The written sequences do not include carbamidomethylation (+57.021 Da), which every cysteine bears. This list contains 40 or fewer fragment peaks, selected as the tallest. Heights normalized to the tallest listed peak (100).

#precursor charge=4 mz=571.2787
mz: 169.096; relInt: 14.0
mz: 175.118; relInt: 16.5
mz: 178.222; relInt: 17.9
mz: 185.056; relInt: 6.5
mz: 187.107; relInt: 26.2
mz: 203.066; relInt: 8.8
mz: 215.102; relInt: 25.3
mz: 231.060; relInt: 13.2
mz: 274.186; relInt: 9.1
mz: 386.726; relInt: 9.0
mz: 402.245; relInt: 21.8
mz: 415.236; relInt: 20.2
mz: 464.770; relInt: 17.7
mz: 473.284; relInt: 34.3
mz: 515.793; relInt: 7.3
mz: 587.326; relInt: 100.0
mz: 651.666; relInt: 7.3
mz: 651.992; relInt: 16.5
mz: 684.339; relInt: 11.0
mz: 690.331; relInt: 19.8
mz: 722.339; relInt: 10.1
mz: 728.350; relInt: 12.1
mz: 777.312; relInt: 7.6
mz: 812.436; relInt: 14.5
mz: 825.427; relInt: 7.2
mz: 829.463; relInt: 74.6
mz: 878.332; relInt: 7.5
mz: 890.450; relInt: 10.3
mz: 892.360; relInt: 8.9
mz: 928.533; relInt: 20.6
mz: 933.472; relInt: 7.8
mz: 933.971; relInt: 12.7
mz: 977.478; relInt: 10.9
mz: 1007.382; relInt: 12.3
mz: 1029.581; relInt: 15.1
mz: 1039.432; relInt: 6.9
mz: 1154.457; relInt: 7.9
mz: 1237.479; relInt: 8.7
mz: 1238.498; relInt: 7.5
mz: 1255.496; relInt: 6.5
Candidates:
#1 VDDSSEDKTEFTVK[+114.0429]NAQVR (99%)
Mods: a diglycine remnant of ubiquitin on K14
Molecular formula: C94H152N28O38
Share of listed intensity explained: 70%
Backbone bonds with an ion: 13 of 18
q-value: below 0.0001
Source protein: Alanine--tRNA ligase, cytoplasmic (AARS1, P49588)
Protein positions: 551-569
Neutral mass: 2281.086 Da
Peaks accounted for:
ion	m/z
y1	175.118
y2	274.186
y3	402.245
y4	473.284
y5	587.326
y6	829.463
y6 2+	415.236
y7	928.533
y7 2+	464.770
y8	1029.581
y13 2+	825.427
y15 2+	933.472
y16 3+	651.666
y18 3+	728.350
b2	215.102
y6-NH3	812.436
a2	187.107
DS-H2O internal	185.056
DS internal	203.066
DD internal	231.060
y15 2+ 13C	933.971

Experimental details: Organism: Homo sapiens. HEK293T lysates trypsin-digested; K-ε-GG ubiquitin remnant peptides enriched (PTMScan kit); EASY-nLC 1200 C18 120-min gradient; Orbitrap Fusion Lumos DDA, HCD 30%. Recorded for this sample: strain: HEK293T; material: cells; genotype: mysterin wild type overexpression; extract: K-ε-GG ubiquitin remnant peptide enrichment. Proteins were digested with trypsin. How were the spectra acquired? On Orbitrap Fusion Lumos, using HCD.